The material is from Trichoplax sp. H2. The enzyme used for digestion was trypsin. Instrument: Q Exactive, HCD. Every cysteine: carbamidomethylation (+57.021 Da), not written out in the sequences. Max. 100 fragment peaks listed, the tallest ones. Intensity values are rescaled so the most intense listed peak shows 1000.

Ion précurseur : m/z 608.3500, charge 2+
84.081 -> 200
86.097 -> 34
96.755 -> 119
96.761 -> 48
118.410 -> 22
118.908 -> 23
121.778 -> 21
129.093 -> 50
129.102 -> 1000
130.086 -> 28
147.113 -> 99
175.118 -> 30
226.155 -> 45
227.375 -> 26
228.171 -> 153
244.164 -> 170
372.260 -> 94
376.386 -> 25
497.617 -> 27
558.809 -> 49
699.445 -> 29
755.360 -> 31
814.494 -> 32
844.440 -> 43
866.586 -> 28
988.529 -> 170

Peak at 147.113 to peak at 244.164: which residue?
The two peaks differ by 97.051; this matches proline (P), residue mass 97.053.

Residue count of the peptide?
11 residues in total.

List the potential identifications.
VKSSDDIVKPK
Probability: 99%

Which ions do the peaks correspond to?
147.113 y1, 244.164 y2, 372.260 y3, 699.445 y6, 988.529 y9, 228.171 b2, 844.440 b8, 129.102 y1-H2O, 130.086 y1-NH3, 226.155 y2-H2O, 84.081 immonium K-NH3, 86.097 immonium L/I

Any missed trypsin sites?
The peptide has 1, after K2.

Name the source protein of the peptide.
Ribosome production factor 2 homolog (TRIADDRAFT_56868, B3RWT3, Trichoplax adhaerens), residues 2 to 12.

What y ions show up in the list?
y1, y2, y3, y6 and y9.